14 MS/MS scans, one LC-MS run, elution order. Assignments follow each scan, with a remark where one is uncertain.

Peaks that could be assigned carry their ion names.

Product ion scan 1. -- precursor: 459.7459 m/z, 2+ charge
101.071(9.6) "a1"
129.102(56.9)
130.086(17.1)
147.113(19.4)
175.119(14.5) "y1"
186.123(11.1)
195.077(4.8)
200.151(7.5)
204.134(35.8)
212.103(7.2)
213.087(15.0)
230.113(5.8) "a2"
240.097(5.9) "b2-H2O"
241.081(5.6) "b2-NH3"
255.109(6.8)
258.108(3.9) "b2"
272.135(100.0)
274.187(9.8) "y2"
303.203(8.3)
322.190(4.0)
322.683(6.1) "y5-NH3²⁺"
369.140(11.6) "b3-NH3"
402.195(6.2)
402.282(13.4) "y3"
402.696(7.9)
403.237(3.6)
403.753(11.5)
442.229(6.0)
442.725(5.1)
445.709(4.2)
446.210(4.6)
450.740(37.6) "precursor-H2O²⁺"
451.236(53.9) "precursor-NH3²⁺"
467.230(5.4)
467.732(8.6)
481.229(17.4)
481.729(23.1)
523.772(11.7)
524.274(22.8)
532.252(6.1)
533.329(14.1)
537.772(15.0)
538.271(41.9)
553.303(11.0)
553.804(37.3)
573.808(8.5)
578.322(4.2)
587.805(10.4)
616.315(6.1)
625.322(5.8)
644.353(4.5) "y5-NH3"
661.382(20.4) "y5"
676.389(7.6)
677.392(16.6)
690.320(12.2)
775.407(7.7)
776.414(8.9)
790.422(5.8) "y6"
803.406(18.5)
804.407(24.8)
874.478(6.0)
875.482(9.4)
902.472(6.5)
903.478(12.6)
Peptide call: QEQMKVR [90%]
PTMs: none
Mass error: +2.1 ppm
Matched intensity: 22%
Bonds covered: 5 of 6
Precursor neutral mass: 917.477 Da

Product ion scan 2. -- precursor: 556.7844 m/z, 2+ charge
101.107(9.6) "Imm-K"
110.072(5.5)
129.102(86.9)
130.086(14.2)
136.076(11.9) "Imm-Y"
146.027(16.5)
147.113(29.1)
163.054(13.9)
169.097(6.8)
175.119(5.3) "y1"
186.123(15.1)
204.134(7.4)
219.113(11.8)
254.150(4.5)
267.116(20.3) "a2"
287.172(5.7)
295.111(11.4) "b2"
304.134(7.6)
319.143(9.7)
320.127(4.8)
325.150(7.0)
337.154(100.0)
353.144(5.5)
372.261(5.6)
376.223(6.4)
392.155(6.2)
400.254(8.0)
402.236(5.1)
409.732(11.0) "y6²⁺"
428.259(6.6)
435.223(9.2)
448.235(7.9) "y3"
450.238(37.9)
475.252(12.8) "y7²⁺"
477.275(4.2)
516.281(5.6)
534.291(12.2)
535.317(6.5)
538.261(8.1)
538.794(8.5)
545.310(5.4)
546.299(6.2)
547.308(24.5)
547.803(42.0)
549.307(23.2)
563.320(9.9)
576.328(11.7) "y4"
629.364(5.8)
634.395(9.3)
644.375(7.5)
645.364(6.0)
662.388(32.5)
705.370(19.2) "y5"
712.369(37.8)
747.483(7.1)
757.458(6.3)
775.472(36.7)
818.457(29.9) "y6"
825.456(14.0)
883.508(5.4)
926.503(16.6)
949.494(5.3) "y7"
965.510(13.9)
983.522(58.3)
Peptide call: YMLEKVC[+71.0371]R [40%]; else something else [60%]
Precursor neutral mass: 1111.554 Da

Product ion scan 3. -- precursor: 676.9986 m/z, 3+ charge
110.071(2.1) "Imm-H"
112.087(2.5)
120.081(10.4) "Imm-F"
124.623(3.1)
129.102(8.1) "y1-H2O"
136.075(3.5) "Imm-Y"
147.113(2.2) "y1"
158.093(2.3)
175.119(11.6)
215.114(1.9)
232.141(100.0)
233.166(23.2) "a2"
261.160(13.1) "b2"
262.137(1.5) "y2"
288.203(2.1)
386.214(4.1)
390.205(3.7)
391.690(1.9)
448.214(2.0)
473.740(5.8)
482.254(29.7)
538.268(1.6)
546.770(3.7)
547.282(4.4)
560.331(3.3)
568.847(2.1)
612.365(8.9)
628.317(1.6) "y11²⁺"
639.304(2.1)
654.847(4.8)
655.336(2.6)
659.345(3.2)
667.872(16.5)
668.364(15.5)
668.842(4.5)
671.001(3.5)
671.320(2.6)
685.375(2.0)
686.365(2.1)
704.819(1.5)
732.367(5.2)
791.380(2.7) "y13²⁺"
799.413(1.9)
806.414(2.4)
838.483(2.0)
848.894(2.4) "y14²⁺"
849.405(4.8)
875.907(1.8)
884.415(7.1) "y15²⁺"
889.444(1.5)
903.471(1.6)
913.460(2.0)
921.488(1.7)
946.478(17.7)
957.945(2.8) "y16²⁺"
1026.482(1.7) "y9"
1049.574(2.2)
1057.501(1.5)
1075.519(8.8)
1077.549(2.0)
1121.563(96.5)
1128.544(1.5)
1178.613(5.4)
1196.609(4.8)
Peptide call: LFADYYKTHEAQAEVDK selected as M+1 [95%]
PTMs: none
Matched intensity: 16%
Bonds covered: 8 of 16
Precursor neutral mass: 2027.974 Da (M+1 peak)

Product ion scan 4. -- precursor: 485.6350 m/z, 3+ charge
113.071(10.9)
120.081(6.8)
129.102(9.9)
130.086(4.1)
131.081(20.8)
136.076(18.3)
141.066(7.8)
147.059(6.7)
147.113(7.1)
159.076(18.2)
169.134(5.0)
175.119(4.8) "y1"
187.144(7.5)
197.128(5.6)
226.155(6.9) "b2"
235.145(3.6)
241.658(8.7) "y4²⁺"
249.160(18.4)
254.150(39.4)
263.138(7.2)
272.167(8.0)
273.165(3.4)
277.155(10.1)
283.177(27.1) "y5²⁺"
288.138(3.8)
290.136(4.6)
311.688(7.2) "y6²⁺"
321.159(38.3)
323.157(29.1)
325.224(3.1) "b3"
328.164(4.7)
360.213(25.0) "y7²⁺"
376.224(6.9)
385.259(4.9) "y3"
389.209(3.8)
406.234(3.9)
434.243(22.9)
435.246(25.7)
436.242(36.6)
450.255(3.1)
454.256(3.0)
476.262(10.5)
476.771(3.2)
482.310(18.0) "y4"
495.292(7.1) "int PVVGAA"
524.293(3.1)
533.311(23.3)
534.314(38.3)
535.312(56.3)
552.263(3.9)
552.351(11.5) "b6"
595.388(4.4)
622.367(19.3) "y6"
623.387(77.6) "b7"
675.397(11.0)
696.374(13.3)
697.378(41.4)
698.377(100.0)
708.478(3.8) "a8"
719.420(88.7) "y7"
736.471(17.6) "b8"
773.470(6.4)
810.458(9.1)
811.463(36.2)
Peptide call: KPVVGAAIPGT[-18.0106]PLPR [90%]
PTMs: dehydration on T11
Mass error: +4.3 ppm
Matched intensity: 30%
Bonds covered: 10 of 14
Precursor neutral mass: 1453.883 Da

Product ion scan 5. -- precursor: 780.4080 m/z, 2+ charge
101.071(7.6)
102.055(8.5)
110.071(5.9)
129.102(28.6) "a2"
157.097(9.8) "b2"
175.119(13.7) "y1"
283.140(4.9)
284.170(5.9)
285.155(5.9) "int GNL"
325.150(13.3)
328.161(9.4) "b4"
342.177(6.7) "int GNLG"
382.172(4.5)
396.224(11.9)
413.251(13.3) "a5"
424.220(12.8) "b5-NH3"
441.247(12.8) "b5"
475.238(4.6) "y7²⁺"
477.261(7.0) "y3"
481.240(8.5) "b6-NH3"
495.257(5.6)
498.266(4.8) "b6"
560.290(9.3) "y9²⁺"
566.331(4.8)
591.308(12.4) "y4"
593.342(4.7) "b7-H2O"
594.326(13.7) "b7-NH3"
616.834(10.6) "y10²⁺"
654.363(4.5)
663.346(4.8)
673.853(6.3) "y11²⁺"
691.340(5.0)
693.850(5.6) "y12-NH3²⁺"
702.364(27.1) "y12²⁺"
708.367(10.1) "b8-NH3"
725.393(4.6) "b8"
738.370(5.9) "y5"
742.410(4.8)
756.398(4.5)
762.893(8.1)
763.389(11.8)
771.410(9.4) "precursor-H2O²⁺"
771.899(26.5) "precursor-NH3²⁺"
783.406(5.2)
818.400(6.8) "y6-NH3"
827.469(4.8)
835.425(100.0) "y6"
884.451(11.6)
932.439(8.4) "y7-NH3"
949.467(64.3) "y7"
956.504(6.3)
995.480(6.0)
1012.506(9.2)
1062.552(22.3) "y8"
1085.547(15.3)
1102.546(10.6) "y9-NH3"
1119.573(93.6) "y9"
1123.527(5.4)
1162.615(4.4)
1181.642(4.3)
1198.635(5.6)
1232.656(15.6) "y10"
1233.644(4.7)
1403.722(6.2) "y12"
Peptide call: GVGNLGLNPFNC[+71.0371]KR [75%]; else something else [25%]
Precursor neutral mass: 1558.801 Da

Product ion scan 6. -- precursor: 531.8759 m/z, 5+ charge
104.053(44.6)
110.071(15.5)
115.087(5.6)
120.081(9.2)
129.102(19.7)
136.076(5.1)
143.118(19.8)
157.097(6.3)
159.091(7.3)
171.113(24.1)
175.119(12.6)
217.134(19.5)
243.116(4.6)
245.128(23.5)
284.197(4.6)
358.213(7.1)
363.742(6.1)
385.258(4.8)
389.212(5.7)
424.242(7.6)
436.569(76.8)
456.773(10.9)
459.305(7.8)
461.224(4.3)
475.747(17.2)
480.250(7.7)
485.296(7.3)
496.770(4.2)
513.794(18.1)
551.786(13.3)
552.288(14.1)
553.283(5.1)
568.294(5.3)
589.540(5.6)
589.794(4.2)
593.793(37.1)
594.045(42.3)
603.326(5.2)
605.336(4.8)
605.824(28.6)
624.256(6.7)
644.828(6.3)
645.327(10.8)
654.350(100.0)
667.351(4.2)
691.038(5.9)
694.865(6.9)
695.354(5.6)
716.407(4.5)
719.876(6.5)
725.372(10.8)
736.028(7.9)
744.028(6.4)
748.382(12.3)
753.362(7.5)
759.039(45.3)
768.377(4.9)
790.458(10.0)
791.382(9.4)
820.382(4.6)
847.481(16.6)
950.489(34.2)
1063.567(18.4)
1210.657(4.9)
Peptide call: no reliable match
Precursor neutral mass: 2654.343 Da

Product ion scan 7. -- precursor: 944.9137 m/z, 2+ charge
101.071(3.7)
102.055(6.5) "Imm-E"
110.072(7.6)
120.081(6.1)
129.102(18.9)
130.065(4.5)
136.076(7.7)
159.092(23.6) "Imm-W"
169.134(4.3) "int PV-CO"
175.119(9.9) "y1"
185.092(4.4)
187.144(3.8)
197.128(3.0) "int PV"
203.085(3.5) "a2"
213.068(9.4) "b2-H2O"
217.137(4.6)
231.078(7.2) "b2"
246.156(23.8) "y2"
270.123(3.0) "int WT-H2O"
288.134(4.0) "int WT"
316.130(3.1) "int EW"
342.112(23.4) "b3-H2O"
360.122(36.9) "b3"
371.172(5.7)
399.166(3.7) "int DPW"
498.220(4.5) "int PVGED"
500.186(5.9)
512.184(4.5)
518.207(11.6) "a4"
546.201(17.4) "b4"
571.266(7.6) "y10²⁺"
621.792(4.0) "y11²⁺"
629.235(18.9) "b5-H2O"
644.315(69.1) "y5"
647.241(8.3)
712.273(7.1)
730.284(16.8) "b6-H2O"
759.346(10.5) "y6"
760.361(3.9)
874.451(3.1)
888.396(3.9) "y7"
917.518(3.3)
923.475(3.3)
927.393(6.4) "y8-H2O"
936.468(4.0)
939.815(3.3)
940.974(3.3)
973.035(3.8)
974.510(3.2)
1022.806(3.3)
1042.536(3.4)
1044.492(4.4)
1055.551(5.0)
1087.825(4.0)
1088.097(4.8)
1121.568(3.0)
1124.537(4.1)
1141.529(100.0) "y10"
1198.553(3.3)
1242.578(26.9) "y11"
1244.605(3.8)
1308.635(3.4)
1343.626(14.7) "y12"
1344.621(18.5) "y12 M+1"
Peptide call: [+26.0157]-CTEWTTPVGEDPWDAR [90%]
PTMs: an acetaldehyde adduct on the N-terminus
Mass error: +1.6 ppm
Matched intensity: 75%
Bonds covered: 10 of 15
Precursor neutral mass: 1887.813 Da

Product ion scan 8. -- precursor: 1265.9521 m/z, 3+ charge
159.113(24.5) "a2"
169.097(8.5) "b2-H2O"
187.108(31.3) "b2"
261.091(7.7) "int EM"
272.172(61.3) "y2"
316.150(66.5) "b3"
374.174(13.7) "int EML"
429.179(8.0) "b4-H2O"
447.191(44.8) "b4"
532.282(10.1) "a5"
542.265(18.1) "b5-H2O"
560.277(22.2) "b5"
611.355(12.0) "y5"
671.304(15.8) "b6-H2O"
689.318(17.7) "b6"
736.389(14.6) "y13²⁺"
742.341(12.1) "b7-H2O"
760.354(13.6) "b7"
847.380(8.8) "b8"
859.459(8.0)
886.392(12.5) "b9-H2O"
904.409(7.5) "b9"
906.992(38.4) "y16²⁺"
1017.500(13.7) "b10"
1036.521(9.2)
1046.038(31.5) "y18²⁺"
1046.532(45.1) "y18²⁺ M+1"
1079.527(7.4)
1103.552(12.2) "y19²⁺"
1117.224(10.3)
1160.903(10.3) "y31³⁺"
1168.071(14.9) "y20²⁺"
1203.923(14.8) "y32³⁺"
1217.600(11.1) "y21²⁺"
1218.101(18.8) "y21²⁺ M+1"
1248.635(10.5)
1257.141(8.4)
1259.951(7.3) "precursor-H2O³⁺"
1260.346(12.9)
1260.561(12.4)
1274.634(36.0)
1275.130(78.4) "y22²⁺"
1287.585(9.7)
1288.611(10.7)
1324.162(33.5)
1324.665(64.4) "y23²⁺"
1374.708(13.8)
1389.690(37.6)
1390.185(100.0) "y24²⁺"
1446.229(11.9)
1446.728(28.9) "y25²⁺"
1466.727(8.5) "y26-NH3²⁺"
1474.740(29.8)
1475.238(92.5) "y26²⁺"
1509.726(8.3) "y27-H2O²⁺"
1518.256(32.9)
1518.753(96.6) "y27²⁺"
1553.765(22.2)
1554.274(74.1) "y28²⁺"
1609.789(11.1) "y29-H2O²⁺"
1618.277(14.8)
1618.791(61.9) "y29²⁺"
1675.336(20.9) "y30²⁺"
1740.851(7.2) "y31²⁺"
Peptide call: SVEMLEASGLMVN[+0.9840]VEDYDNKVGFSERANVPIEPR [75%]; else SVEMLEASGLMVNVEDYDNKVGFSERANVPIEPR selected as M+1 [10%]; else something else [15%]
The 1 Da shift has two readings: isotope or deamidation.
Precursor neutral mass: 3794.834 Da

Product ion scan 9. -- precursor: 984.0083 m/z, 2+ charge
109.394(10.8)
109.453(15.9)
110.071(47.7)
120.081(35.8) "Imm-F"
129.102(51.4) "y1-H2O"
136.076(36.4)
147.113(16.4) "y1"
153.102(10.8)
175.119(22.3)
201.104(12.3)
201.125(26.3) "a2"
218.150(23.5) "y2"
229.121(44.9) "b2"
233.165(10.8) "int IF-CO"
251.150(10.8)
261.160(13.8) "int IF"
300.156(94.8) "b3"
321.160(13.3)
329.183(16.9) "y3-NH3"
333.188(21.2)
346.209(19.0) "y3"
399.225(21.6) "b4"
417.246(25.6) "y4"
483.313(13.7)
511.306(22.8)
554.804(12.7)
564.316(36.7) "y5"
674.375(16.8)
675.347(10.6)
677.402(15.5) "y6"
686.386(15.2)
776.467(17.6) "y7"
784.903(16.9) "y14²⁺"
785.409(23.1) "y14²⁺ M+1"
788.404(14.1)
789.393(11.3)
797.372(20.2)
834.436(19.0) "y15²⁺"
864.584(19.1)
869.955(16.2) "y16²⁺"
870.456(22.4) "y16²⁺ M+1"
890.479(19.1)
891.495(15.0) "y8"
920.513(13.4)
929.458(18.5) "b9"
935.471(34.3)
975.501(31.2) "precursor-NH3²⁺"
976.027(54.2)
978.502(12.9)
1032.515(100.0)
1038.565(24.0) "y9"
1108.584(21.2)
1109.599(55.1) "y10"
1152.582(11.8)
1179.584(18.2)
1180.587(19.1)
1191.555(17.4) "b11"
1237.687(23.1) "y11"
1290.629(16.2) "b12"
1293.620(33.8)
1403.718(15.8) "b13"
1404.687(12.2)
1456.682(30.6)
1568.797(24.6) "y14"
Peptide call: DLAVSDEKAFDVIFAQAK [99%]
PTMs: none
Mass error: -1.4 ppm
Matched intensity: 52%
Bonds covered: 14 of 17
Precursor neutral mass: 1966.002 Da

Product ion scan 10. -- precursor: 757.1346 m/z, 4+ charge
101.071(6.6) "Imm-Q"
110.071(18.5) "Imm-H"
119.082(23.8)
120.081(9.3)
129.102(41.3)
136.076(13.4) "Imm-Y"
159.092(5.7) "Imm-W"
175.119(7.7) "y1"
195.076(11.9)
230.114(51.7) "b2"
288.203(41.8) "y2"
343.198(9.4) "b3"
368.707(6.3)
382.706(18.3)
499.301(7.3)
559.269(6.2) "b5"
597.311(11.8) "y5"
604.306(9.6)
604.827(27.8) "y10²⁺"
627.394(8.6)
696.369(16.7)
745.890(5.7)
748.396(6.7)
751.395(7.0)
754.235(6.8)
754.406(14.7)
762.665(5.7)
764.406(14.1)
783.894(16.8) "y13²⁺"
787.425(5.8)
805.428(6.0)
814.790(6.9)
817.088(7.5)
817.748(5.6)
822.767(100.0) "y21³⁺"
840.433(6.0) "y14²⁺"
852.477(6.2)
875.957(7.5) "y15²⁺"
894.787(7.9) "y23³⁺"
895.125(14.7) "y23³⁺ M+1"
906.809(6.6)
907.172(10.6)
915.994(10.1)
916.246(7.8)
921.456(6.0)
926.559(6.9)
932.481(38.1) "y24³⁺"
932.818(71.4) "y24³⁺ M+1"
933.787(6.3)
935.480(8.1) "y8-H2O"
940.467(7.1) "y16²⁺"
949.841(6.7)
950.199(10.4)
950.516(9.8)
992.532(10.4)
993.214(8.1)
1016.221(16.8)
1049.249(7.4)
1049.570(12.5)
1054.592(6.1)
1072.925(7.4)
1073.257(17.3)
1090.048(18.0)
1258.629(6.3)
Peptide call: TQLTDPRAVYEALGWDVRQIDGHDIR selected as M+1 [20%]; else TQLTDPR[+0.9840]AVYEALGWDVRQIDGHDIR [15%]; else something else [65%]
The 1 Da shift has two readings: isotope or deamidation.
Precursor neutral mass: 3024.509 Da (M+1 peak)

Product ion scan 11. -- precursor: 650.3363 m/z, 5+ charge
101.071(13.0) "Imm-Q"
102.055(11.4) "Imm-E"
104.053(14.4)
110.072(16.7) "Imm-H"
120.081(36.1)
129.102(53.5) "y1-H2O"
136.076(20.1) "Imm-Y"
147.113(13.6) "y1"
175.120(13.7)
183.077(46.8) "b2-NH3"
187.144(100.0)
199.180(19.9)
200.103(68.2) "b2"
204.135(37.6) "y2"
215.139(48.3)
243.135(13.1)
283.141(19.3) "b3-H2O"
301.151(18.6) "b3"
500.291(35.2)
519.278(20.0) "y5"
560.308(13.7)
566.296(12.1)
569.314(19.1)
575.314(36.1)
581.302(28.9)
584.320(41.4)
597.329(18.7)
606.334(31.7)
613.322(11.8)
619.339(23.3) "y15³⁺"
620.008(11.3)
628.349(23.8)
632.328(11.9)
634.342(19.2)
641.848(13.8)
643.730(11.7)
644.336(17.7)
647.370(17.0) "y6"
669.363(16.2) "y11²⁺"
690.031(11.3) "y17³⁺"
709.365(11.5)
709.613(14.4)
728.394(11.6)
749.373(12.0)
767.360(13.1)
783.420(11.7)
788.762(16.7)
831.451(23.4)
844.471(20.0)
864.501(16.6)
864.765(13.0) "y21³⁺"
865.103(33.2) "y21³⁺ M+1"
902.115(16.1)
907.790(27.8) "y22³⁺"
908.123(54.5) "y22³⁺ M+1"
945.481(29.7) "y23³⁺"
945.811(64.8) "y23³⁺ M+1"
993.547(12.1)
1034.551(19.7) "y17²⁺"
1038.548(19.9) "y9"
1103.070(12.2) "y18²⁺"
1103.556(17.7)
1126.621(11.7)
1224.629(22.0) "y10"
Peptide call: AQTIIENC[+71.0371]VHPDYKNILWDYLKLSDGK [65%]; else something else [35%]
Precursor neutral mass: 3246.645 Da

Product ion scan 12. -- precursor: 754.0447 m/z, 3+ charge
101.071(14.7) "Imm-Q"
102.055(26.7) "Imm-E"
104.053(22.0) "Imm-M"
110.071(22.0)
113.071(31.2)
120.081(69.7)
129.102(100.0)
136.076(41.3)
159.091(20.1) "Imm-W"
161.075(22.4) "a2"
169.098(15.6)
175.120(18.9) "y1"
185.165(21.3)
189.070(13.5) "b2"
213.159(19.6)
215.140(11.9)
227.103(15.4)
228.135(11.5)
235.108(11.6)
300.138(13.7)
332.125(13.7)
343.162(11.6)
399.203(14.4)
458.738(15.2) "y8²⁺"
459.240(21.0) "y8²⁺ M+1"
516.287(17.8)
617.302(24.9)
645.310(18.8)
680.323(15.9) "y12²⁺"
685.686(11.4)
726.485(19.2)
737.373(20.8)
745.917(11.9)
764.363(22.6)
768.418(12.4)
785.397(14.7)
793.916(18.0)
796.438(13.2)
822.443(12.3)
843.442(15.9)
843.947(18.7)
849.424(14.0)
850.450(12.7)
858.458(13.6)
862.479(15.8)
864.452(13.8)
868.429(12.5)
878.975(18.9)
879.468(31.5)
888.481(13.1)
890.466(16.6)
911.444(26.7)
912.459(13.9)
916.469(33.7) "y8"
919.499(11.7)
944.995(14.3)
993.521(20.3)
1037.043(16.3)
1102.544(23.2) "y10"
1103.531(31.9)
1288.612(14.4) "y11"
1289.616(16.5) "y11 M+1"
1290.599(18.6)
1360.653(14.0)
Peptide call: GMSPMAVLLAWGEPEQKMAGR selected as M+1 [80%]; else something else [20%]
Precursor neutral mass: 2259.112 Da (M+1 peak)

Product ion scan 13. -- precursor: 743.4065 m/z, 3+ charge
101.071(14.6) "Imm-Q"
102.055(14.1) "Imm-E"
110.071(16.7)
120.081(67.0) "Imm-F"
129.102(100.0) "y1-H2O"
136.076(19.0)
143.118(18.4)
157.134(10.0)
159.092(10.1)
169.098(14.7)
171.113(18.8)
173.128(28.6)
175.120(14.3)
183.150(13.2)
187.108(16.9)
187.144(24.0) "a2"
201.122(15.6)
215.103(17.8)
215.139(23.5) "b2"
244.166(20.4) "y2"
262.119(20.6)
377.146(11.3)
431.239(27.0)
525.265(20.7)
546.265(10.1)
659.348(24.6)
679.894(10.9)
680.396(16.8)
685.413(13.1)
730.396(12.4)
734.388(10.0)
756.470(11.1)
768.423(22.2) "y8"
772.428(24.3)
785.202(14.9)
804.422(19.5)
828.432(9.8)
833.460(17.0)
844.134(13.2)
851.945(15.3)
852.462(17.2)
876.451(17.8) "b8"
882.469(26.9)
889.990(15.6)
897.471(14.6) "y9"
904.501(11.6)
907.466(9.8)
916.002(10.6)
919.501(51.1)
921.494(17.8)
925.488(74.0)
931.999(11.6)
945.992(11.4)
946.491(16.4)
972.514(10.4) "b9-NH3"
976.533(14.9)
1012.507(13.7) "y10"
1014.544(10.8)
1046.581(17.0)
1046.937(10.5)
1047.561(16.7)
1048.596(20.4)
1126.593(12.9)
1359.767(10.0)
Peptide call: TLISDAQFLILDEPAAGLDPK selected as M+1 [80%]; else something else [20%]
Precursor neutral mass: 2227.198 Da (M+1 peak)

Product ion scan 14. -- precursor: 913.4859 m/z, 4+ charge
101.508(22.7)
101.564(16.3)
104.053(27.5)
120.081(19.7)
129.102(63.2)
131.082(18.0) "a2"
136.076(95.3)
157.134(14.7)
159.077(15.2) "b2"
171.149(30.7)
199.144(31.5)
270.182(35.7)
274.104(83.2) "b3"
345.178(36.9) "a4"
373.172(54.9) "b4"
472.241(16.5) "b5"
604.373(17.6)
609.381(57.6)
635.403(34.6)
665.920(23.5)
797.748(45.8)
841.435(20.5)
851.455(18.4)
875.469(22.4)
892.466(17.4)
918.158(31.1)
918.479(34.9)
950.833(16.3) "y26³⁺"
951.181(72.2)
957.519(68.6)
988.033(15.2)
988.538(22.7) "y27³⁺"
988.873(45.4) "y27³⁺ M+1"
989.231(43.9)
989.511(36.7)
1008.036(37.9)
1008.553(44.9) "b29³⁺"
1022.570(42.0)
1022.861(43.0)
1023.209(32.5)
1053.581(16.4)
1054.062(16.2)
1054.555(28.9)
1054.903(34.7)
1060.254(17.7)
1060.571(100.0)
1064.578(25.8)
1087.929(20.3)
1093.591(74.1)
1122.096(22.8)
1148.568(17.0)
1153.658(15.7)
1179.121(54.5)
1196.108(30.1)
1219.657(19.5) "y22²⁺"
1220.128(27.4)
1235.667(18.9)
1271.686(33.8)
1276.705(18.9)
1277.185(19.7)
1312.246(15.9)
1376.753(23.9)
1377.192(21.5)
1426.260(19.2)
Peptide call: SADVVNTIVEAIANTLQKHARQEIHAAAAPEPER selected as M+1 [45%]; else SADVVNTIVEAIAN[+0.9840]TLQKHARQEIHAAAAPEPER [10%]; else something else [45%]
The 1 Da shift has two readings: isotope or deamidation.
Precursor neutral mass: 3649.914 Da (M+1 peak)

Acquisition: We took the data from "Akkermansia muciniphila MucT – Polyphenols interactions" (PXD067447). The biological source of the sample is Akkermansia muciniphila ATCC BAA-835. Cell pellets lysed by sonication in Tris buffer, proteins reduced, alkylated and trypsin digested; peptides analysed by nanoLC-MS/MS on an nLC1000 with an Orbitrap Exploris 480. Recorded for this sample: strain: MucT (ATCC BAA-835); material: cells; medium: basal medium; treatment: vehicle control; time: 12 h. Proteins were proteolysed with trypsin. Setup: Orbitrap Exploris 480, HCD.